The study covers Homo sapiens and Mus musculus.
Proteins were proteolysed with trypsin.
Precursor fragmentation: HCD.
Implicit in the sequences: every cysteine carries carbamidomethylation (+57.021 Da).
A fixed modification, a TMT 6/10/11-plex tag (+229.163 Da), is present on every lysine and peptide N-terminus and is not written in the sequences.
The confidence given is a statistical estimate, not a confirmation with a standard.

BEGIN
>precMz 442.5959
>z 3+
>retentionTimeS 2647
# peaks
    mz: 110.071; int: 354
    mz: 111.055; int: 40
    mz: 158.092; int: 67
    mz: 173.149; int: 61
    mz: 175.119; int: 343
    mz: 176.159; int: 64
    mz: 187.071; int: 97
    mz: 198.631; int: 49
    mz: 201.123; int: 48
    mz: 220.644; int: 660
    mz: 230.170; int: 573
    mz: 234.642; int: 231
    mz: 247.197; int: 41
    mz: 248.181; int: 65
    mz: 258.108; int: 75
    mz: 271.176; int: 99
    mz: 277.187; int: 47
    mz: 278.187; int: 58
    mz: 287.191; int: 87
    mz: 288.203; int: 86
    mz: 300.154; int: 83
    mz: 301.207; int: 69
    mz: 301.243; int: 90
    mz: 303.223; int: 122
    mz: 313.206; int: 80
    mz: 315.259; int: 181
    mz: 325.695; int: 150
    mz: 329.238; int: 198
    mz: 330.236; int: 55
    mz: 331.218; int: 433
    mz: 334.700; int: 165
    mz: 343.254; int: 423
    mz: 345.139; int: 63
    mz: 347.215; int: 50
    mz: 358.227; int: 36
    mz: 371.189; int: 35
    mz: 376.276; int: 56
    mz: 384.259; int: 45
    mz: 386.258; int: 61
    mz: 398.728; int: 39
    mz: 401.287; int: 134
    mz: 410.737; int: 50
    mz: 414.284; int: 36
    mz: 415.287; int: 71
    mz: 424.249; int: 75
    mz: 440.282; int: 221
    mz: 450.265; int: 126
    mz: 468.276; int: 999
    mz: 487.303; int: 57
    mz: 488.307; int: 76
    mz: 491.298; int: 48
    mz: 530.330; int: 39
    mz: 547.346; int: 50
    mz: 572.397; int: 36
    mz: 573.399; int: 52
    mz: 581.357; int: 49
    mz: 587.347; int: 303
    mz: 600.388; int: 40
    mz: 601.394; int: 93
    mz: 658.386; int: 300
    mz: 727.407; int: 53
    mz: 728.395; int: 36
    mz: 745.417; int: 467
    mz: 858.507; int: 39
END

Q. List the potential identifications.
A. THLSAGELLR (prob. 0.99)

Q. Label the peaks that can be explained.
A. 110.071 is immonium H, 158.092 is y1-NH3, 175.119 is y1, 187.071 is internal-GE, 201.123 is internal-LS, 230.170 is cleaved tag, 234.642 is b2²⁺, 258.108 is internal-AGE, 271.176 is y2-NH3, 288.203 is y2, 300.154 is internal-GEL, 303.223 is a1, 325.695 is b4-H2O²⁺, 331.218 is b1, 334.700 is b4²⁺, 345.139 is internal-SAGE, 371.189 is internal-AGEL, 384.259 is y3-NH3, 398.728 is b6²⁺, 401.287 is y3, 440.282 is a2, 450.265 is b2-H2O, 468.276 is b2, 530.330 is y4, 581.357 is b3, 587.347 is y5, 658.386 is y6, 727.407 is y7-H2O, 728.395 is y7-NH3, 745.417 is y7, 858.507 is y8

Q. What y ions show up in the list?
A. y1, y2, y3, y4, y5, y6, y7 and y8.

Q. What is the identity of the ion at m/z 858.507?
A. mz=858.507; ion=y8; description=the last 8 residues (LSAGELLR), charge 1+